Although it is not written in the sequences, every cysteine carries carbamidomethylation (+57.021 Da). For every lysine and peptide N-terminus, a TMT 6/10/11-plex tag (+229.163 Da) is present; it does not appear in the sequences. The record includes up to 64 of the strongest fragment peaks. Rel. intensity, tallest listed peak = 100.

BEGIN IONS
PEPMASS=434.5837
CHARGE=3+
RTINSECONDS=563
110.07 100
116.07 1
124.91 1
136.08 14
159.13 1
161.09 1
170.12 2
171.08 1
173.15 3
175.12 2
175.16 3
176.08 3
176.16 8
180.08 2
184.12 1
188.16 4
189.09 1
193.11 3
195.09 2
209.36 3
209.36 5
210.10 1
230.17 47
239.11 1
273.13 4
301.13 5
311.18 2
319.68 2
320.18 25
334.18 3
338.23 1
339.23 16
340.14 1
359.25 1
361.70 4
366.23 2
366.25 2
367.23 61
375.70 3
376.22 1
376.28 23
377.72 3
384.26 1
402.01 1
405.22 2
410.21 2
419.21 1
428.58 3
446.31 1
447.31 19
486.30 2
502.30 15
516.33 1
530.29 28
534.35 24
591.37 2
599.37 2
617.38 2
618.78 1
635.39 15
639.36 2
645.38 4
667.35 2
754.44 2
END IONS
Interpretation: HYHTSAK
Confidence: 99%
Error: -0.1 ppm
Bond coverage: 6 of 6
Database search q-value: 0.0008
Protein match: Ras-related protein Rab-21 (RAB21, Q9UL25)
Position in protein: 158-164
Organism: Homo sapiens
Peak identities: 110.07 immonium H, 367.23 b1, 230.17 intact tag, 530.29 b2, 534.35 y3, 376.28 y1, 447.31 y2, 339.23 a1, 502.30 a2, 635.39 y4, 136.08 immonium Y, 301.13 int YH, 273.13 int YH-CO, 334.18 b3++, 375.70 b4-H2O++, 377.72 y5-H2O++, 428.58 precursor-H2O+++, 639.36 a3, 754.44 y5-H2O, 617.38 y4-H2O, 667.35 b3, 171.08 int TS-H2O, 184.12 b1++, 516.33 y3-H2O, 239.11 int HT, 161.09 int TS-CO, 419.21 b5-H2O++, 189.09 int TS, 359.25 y1-NH3

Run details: Taxonomy: Homo sapiens. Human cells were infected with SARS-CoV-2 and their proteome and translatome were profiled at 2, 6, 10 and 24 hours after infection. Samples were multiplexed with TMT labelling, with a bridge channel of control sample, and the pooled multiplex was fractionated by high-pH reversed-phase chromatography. Conditions of this sample: run type: fraction series; material: cells; fraction: 7. The proteins underwent trypsin digestion. How were the spectra acquired? On Q Exactive HF, using HCD.